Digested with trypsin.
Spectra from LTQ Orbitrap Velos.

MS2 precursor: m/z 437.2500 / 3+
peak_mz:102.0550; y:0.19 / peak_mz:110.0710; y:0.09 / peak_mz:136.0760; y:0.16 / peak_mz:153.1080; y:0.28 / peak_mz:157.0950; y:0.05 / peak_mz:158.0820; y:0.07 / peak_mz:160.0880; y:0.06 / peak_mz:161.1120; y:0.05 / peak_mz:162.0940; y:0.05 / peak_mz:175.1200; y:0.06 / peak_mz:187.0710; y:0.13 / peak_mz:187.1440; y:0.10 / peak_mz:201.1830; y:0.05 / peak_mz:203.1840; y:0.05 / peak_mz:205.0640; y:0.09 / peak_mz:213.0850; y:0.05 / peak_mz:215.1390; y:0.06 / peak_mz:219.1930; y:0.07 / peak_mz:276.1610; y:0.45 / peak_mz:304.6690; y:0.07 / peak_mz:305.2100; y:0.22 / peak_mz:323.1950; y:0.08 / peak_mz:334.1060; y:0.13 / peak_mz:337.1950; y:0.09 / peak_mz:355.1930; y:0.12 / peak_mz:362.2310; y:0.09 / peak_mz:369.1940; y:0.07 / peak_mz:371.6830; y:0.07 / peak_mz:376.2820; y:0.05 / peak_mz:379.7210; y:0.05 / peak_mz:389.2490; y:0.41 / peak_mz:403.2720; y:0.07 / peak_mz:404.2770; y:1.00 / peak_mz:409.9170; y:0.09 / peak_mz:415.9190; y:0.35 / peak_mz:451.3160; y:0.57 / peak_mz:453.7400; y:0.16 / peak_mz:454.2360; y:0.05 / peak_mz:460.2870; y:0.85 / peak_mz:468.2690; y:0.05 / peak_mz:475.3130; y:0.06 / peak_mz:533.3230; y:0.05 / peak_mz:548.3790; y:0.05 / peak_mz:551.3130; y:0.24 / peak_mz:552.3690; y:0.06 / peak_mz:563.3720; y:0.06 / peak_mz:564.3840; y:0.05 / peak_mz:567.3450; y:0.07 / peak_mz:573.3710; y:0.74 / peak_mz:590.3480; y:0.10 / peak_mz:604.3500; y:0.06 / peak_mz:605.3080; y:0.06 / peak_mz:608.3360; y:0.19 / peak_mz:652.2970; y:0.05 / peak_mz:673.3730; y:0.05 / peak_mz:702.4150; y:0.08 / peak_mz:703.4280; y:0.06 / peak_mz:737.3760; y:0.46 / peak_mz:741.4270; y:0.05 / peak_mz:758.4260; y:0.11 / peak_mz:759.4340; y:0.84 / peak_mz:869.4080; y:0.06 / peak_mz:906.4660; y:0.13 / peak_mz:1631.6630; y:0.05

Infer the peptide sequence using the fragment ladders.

Precursor m/z 437.2500 at 3+ works out to 1308.728 Da neutral mass.

Starting from water plus a proton (19.018), the y series reads from the C-terminus:
y1 175.1200: +156.1022 = R
y3 389.2490: +214.1290 = a gap that may be L/I + T (this step gives no order)
y4 460.2870: +71.0380 = A
y5 573.3710: +113.0840 = L/I
y6 702.4150: +129.0440 = E
y7 759.4340: +57.0190 = G
y8 906.4660: +147.0320 = M(+15.99)
Mass difference, last y ion to MH+: 403.27 = V with the terminal +304.21

b-ion series, N-terminus onward, starting at 1.007 (a proton):
b1 404.2770: +403.2697 = V with the terminal +304.21
b2 551.3130: +147.0360 = M(+15.99)
b3 608.3360: +57.0230 = G
b4 737.3760: +129.0400 = E

So far the sequence reads [iTRAQ8plex]-VM[Oxidation]GELA<gap 214.1290>R, with masses in place of the unread parts. Each L may be isoleucine.

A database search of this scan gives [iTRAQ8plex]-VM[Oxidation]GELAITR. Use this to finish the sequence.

- IT: calculated 214.132, observed 214.1290
Peptide mass: 1308.738 Da (calculated).

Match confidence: 0.99
Assignments:
| m/z | ion |
|---|---|
| 404.28 | b1 |
| 460.29 | y4 |
| 759.43 | y7 |
| 573.37 | y5 |
| 737.38 | b4 |
| 389.25 | y3 |
| 415.92 | parent-CH4SO+++ |
| 551.31 | b2 |
| 305.21 | tag ion |
| 608.34 | b3 |
| 102.06 | imm. E |
| 453.74 | y8++ |
| 334.11 | int M[Oxidation]GE |
| 187.07 | int GE |
| 906.47 | y8 |
| 187.14 | int IT-CO |
| 205.06 | int M[Oxidation]G |
| 702.42 | y6 |
| 215.14 | int IT |
| 175.12 | y1 |
| 376.28 | a1 |
| 741.43 | y7-H2O |